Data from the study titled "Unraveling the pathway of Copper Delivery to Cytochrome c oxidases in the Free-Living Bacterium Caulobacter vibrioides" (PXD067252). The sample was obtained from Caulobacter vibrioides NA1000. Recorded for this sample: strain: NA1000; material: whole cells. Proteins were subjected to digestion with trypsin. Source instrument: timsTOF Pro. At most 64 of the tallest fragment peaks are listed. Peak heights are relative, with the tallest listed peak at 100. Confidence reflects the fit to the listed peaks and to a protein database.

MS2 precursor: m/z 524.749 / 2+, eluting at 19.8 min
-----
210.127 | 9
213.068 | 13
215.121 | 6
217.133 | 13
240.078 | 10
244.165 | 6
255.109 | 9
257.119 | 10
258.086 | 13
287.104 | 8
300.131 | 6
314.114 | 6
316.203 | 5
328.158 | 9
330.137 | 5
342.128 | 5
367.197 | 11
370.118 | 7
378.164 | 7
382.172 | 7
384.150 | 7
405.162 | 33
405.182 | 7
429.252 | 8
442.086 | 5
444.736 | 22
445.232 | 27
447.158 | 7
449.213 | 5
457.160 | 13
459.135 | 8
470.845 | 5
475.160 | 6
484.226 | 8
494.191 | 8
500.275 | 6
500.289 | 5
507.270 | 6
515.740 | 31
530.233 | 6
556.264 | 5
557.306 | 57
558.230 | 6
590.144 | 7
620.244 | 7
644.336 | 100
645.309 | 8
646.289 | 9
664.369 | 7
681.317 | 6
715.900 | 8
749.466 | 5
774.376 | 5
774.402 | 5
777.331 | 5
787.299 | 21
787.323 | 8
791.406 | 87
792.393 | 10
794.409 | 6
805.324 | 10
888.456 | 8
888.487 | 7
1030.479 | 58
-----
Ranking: {"C[+57.0215]PFSGANAPK": 0.99}
Modified residues: carbamidomethylation on C1
Calculated monoisotopic mass: 1047.4808 Da
Intensity explained: 49%
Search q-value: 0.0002
From protein: Small ribosomal subunit protein bS18 (rpsR, B8GVN5)
Residues: 30-39
Taxon: Caulobacter vibrioides
Observed mass: 1047.483 Da
Residues the ladder does not order: N7-A8, P9-K10
Assigned peaks: [(240.078, "b2-18"), (244.165, "y2"), (258.086, "b2"), (405.162, "b3"), (429.252, "y4"), (444.736, "y9^2+"), (500.289, "y5"), (515.740, "precursor-18^2+"), (557.306, "y6"), (620.244, "b6"), (644.336, "y7"), (774.376, "y8-17"), (777.331, "a8"), (787.323, "b8-18"), (791.406, "y8"), (805.324, "b8"), (888.456, "y9")]